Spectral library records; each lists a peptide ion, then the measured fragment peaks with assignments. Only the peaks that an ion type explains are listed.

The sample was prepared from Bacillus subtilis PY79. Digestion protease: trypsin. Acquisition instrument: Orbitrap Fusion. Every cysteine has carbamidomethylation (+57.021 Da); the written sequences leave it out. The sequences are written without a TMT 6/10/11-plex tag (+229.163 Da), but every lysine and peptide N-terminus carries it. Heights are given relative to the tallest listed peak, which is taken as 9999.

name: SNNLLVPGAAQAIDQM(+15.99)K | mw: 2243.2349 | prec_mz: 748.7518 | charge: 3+
No.	m/z	relative abundance	label
1	200.103	642	int. GAA
2	226.119	2265	int. PGA
3	230.171	4500	intact tag
4	297.156	1349	int. PGAA
5	376.277	3450	y1
6	425.215	1121	int. PGAAQ
7	431.246	554	b2
8	459.314	1210	y2-CH4SO
9	496.252	654	int. PGAAQA
10	517.294	506	a3
11	523.312	584	y2
12	545.290	4243	b3
13	587.373	1833	y3-CH4SO
14	630.379	2159	a4
15	634.342	519	y3-NH3
16	651.372	700	y3
17	658.374	6816	b4
18	702.400	2989	y4-CH4SO
19	743.463	1095	a5
20	766.399	1286	y4
21	771.458	9999	b5
22	815.484	1701	y5-CH4SO
23	842.531	859	a6
24	870.526	7656	b6
25	879.482	709	y5
26	886.521	1263	y6-CH4SO
27	950.519	548	y6
28	1310.727	906	y11-CH4SO
END
Confidence in the match: 99%

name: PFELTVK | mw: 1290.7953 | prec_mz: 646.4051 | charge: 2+
No.	m/z	relative abundance	label
1	120.081	556	immonium F
2	230.171	9999	intact tag
3	376.277	4669	y1
4	446.298	455	a2
5	474.293	433	b2
6	475.346	1539	y2
7	575.341	455	a3
8	576.394	887	y3
9	603.336	1883	b3
10	689.478	810	y4
11	716.423	1140	b4
12	799.458	330	b5-H2O
13	817.468	907	b5
14	818.521	424	y5
15	898.525	410	b6-H2O
16	965.588	524	y6
END
Confidence in the match: 99%